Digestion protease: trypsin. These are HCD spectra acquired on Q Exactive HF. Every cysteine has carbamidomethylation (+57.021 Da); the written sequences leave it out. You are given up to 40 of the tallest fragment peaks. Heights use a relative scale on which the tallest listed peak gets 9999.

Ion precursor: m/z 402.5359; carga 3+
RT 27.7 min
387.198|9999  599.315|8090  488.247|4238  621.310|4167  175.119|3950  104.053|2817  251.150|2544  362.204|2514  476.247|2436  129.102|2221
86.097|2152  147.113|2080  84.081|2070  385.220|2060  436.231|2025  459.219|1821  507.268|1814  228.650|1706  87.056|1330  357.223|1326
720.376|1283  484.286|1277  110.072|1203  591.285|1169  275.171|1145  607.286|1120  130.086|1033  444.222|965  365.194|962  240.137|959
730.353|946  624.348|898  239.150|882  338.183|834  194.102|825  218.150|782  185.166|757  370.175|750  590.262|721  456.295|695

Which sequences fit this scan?
VREVDMNSGAK
Match probability: 99%

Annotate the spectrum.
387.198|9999[?]  599.315|8090[b5]  488.247|4238[?]  621.310|4167[?]  175.119|3950[?]  104.053|2817[Imm-M]  251.150|2544[?]  362.204|2514[y4]  476.247|2436[y5]  129.102|2221[y1-H2O]
86.097|2152[?]  147.113|2080[y1]  84.081|2070[Imm-K-NH3]  385.220|2060[b3]  436.231|2025[?]  459.219|1821[y5-NH3]  507.268|1814[?]  228.650|1706[?]  87.056|1330[Imm-N]  357.223|1326[a3]
720.376|1283[?]  484.286|1277[b4]  110.072|1203[?]  591.285|1169[?]  275.171|1145[y3]  607.286|1120[y6]  130.086|1033[y1-NH3]  444.222|965[?]  365.194|962[?]  240.137|959[?]
730.353|946[b6]  624.348|898[?]  239.150|882[b2-NH3]  338.183|834[?]  194.102|825[?]  218.150|782[y2]  185.166|757[?]  370.175|750[?]  590.262|721[y6-NH3]  456.295|695[a4]
Likely co-fragmented peptide: LHNAANVTPDR/3 at m/z 403.21, with y1 175.12, b2 251.15, b3 365.19, y3 387.20, b4 436.23, y4 488.25, b5 507.27, b6 621.31, b7 720.38